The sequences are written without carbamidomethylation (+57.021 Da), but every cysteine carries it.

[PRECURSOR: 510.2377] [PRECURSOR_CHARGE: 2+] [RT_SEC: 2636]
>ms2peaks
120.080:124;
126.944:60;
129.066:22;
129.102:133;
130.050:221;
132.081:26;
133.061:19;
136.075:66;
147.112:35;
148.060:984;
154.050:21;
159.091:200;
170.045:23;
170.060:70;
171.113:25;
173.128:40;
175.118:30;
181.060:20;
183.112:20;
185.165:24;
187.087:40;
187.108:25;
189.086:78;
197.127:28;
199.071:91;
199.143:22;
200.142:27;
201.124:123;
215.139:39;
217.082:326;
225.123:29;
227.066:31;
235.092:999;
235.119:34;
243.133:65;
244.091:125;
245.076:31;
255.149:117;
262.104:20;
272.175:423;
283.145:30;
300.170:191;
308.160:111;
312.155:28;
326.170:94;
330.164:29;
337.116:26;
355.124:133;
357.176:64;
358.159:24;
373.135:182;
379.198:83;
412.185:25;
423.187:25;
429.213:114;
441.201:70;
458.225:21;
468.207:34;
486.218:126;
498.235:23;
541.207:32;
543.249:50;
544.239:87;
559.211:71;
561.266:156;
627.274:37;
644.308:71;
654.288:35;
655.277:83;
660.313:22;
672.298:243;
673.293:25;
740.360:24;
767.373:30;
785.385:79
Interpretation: WIEDQLSE
Assignment confidence: secure
Mods: none
Molecular formula: C45H66N10O17
Theoretical neutral mass: 1018.4607 Da
Precursor mass error: +0.1 ppm
Intensity explained: 70%
Bond coverage: 6 of 7
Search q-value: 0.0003
Observed mass: 1018.461 Da
Matched peaks: y1 at 148.060 | y2 at 235.092 | b2 at 300.170 | b3 at 429.213 | b4 at 544.239 | b5 at 672.298 | b6 at 785.385 | y1-H2O at 130.050 | y2-H2O at 217.082 | y3-H2O at 330.164 | y4-H2O at 458.225 | b5-H2O at 654.288 | b5-NH3 at 655.277 | b6-H2O at 767.373 | a2 at 272.175 | internal LS-CO at 173.128 | internal LS-H2O at 183.112 | internal LS at 201.124 | internal IE-CO at 215.139 | internal IE-H2O at 225.123 | internal ED-H2O at 227.066 | internal IE at 243.133 | internal DQ at 244.091 | internal ED at 245.076 | internal EDQ-H2O at 355.124 | internal DQL at 357.176 | internal IED at 358.159 | internal EDQ at 373.135 | internal IEDQ at 486.218 | Imm-W at 159.091

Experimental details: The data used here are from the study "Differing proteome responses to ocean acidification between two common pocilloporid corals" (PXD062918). Derived from Stylophora pistillata. Sample details: material: whole body tissue; treatment: seawater pCO2 ~940 ppm; time: 62 days; medium: seawater at 28 C; method: Q Exactive HF, label-free. Proteins were subjected to digestion with trypsin. The technique used to fragment the peptides was HCD.